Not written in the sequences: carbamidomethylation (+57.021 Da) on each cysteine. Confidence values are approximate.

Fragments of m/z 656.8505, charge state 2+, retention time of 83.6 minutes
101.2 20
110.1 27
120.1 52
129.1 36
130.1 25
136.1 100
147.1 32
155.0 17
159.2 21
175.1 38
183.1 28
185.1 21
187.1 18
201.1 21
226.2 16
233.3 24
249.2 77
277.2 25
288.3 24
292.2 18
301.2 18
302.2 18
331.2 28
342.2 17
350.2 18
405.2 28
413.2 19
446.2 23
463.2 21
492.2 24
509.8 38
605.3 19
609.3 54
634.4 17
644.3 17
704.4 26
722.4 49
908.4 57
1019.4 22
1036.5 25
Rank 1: LYQWIYDALK
Probability correct: 99%
PTMs: none; Chemical formula: C65H93N13O16; Precursor error: +0.1 ppm; Bonds covered: 7 of 9; Taxon: Salmonella phage; Observed mass: 1311.686 Da
Peak assignments: 136.1 immonium Y | 249.2 a2 | 908.4 y7 | 609.3 y5 | 722.4 y6 | 509.8 y8-H2O++ | 129.1 y1-H2O | 147.1 y1 | 331.2 y3 | 405.2 b3 | 704.4 b5 | 1036.5 y8 or b8-NH3 | 277.2 b2 | 446.2 y4 | 1019.4 y8-NH3 | 159.2 immonium W

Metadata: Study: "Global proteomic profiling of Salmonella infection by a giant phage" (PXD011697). Material from Salmonella phage SPN3US was analysed. Sample conditions: material: cells; medium: M9CA medium with glucose. Protein cleavage by trypsin. Run on Orbitrap Fusion Lumos. Fragments were measured at unit resolution, so match them within 0.5 m/z.